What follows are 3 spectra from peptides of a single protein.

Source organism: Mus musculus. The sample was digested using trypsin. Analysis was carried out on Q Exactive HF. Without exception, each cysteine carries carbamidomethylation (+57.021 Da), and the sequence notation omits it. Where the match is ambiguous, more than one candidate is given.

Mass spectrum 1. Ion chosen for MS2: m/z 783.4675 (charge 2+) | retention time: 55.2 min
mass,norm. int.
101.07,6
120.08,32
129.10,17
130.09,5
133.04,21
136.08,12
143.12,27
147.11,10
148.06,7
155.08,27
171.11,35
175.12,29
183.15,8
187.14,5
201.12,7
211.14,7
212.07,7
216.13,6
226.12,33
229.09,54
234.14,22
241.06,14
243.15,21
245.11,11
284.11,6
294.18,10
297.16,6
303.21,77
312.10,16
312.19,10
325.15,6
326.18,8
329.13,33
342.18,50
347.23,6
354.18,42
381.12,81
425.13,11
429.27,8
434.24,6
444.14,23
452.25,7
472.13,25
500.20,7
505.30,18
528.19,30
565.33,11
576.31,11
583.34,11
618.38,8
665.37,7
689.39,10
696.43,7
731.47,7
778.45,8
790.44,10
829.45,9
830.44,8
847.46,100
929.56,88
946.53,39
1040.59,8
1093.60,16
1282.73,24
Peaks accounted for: 929.56: y9, 354.18: int. PGAQ, 171.11: b2, 226.12: int. PGA, 143.12: a2, 1282.73: y13, 234.14: y2, 505.30: y5, 129.10: y1-H2O, 583.34: int. PTLISA, 294.18: int. PTL-H2O, 147.11: y1, 312.19: int. PTL, 1040.59: y10-NH3, 618.38: y6, 731.47: y7, 347.23: y3, 297.16: int. AQP, 101.07: immonium Q, 216.13: y2-H2O, 130.09: y1-NH3
Proposed peptide: AVLPGAQPTLISAISK
How sure: confident, 99%

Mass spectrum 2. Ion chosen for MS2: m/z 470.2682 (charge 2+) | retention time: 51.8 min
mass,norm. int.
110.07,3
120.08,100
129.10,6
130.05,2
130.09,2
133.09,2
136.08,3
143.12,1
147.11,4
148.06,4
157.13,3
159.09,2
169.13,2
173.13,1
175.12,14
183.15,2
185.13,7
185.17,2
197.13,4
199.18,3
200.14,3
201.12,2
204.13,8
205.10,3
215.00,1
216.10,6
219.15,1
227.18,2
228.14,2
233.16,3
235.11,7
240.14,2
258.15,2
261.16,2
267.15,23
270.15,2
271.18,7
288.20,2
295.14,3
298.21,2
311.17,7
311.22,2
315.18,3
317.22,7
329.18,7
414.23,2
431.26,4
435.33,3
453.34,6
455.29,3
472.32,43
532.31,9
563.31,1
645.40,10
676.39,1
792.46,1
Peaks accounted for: 120.08: immonium F, 267.15: a2, 645.40: y6, 532.31: y5, 204.13: y2, 329.18: int. LTN, 317.22: y3, 311.17: int. LTN-H2O, 129.10: y1-H2O, 216.10: int. TN, 431.26: y4, 147.11: y1, 200.14: int. NL-CO, 233.16: int. FL-CO, 295.14: b2, 130.09: y1-NH3, 228.14: int. NL, 261.16: int. FL, 414.23: y4-NH3, 258.15: y5-NH3++, 792.46: y7
Proposed peptide: FFLTNLGK
How sure: confident, 99%

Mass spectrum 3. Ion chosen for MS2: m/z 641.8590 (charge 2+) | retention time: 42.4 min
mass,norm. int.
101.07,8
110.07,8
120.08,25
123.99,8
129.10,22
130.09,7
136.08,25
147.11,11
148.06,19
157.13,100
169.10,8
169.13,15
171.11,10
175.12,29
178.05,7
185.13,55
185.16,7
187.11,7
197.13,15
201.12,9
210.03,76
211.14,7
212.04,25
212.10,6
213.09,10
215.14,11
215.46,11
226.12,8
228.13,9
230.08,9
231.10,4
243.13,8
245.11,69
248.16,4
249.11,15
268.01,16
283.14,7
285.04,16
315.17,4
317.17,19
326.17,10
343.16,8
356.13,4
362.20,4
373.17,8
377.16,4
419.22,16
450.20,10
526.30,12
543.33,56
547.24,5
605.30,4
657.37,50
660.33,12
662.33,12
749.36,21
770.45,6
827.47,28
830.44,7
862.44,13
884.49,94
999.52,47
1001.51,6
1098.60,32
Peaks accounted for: 157.13: a2, 884.49: y9, 543.33: y5, 185.13: b2, 657.37: y6, 999.52: y10, 1098.60: y11, 175.12: y1, 827.47: y8, 526.30: y5-NH3, 171.11: int. GI, 201.12: int. SL, 228.13: int. IN, 230.08: int. DGG, 169.10: int. PA, 343.16: int. DGGI, 283.14: int. NPA, 212.10: int. NP, 770.45: y7
Proposed peptide: AIVDGGINPASLR
How sure: confident, 99%

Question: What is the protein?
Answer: Fatty acid synthase (Fasn, P19096).